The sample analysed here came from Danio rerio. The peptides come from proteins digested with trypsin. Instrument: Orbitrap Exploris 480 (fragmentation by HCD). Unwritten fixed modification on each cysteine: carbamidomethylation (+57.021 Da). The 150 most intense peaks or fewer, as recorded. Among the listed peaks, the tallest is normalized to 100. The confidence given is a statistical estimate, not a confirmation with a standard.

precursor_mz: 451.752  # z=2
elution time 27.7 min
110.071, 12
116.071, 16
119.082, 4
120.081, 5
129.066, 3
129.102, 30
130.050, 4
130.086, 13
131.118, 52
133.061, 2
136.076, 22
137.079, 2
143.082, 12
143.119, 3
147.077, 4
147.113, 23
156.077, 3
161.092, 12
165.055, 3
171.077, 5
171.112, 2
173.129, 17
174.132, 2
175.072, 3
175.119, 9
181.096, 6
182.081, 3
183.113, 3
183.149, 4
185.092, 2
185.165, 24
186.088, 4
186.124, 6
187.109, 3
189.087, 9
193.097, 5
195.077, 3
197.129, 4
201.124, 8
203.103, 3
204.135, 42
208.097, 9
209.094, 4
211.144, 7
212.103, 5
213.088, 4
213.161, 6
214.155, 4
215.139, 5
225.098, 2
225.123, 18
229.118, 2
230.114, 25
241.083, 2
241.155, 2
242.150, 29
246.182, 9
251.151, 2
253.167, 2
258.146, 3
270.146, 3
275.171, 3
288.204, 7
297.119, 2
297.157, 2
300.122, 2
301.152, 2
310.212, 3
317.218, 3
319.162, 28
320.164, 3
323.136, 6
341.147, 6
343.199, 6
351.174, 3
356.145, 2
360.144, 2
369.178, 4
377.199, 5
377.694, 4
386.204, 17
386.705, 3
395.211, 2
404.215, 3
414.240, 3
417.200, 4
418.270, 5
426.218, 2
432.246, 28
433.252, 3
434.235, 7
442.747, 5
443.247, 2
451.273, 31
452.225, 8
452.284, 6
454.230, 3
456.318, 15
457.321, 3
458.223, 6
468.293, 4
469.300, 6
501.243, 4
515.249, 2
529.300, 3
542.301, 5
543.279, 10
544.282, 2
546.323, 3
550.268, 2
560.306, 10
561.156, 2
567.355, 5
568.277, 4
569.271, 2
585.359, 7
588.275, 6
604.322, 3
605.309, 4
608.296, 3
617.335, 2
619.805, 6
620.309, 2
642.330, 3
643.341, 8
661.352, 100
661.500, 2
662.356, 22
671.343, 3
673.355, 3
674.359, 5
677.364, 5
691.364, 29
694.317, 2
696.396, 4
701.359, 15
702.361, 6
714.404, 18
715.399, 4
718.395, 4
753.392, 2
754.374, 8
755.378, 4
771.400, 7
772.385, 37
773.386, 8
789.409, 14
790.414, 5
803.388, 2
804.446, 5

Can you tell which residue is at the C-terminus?
Lysine (K).

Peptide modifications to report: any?
No modification to report.

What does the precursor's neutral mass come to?
Neutral mass = 2 × (m/z − 1.00728) = 901.489 Da.

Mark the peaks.
661.352: y6, 204.135: y2, 772.385: y7-NH3, 129.102: y1-H2O, 242.150: b2, 319.162: y3, 432.246: y4, 147.113: y1, 662.356: y6 M+1, 225.123: b2-NH3, 386.204: y7-H2O^2, 789.409: y7, 130.086: y1-NH3, 560.306: y5, 543.279: y5-NH3, 643.341: y6-H2O, 773.386: y7-NH3 M+1, 771.400: y7-H2O, 458.223: internal TQLD, 343.199: b3, 186.124: y2-H2O, 790.414: y7 M+1, 442.747: precursor-H2O^2, 214.155: a2, 187.109: y2-NH3, 386.705: y7-H2O^2 M+1, 320.164: y3 M+1, 433.252: y4 M+1, 454.230: b4-NH3, 414.240: y4-H2O, 301.152: y3-H2O, 443.247: precursor-H2O^2 M+1, 395.211: y7^2, 544.282: y5-NH3 M+1

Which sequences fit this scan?
1. LQTQLDGK [99%]

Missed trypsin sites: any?
It has none.

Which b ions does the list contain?
b2 and b3.